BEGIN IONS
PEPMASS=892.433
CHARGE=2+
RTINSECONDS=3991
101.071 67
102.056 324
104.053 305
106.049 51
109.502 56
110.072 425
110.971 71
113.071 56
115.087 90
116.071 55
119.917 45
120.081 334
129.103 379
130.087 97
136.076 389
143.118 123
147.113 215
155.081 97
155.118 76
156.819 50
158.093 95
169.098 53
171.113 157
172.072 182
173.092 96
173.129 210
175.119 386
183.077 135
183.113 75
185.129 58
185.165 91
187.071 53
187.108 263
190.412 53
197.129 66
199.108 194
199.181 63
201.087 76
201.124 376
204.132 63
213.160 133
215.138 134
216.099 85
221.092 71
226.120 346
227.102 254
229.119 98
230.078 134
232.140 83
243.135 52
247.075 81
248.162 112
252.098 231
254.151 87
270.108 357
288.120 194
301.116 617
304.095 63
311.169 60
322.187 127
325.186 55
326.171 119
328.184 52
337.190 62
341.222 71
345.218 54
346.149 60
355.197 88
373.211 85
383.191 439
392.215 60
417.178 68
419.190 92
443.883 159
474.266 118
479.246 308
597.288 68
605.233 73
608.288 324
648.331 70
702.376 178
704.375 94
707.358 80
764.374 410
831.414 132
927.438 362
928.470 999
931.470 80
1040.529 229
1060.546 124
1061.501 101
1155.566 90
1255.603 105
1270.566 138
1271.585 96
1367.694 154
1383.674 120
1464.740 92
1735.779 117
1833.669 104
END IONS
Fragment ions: 102.06 a1, 129.10 y1-18, 130.09 y1-17, 136.08 Y immonium, 147.11 y1, 173.09 a2, 183.08 b2-18, 201.09 b2, 248.16 y2, 270.11 b3-18, 288.12 b3, 383.19 b4-18, 392.22 y4, 479.25 y5, 608.29 y6, 707.36 y7, 764.37 y8, 927.44 y9, 1040.53 y10, 1155.57 y11, 1270.57 y12, 1383.67 y13
Top hit: EASLLDDIYGVESGSTK (prob. 99%)
Elemental formula: C76H122N18O31; Monoisotopic mass: 1782.8523 Da; Matched intensity: 32%; Bonds covered: 14 of 16; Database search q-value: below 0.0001; Measured neutral mass: 1782.851 Da

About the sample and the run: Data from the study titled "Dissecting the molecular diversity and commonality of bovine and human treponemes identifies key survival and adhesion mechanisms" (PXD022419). Conditions of this sample: material: cell pellet. Digest: trypsin. Measurements were performed with Q Exactive as the instrument.